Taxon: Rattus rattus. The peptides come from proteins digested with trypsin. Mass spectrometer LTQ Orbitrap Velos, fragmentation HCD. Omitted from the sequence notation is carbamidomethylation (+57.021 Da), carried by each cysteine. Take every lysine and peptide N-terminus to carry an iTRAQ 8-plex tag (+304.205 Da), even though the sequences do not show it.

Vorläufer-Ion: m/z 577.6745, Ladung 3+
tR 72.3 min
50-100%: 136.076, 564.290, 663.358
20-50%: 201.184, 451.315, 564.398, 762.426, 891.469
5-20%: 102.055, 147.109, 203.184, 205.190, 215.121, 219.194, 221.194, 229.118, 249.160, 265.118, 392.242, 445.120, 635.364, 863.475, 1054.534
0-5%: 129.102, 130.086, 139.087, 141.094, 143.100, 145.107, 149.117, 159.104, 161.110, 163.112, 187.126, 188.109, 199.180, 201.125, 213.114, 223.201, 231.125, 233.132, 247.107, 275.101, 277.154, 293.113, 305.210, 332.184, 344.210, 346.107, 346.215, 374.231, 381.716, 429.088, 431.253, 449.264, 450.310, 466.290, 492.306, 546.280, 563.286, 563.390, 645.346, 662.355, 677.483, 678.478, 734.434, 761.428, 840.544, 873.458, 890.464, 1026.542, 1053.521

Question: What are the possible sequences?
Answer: SGDVVEYLLK, probability 99%

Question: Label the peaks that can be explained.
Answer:
imm. E	102.055
imm. Y	136.076
VE-CO internal	201.125
VE internal	229.118
YL-CO internal	249.160
EY-CO internal	265.118
EY-H2O internal	275.101
YL internal	277.154
EY internal	293.113
tag ion	305.210
b1	392.242
b2-H2O	431.253
b2	449.264
y1	451.315
b3-H2O	546.280
b3	564.290
y2	564.398
a4	635.364
b4-H2O	645.346
b4	663.358
y3	677.483
y3 isotope	678.478
a5	734.434
b5	762.426
y4	840.544
a6	863.475
b6-H2O	873.458
b6	891.469
a7	1026.542
b7	1054.534

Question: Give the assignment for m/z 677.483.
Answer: The signal at m/z 677.483 is annotated y3: the last 3 residues (LLK), charge 1+.

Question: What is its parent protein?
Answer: Valine--tRNA ligase, mitochondrial (Vars2, Q6MG21, Rattus norvegicus), residues 468 to 477.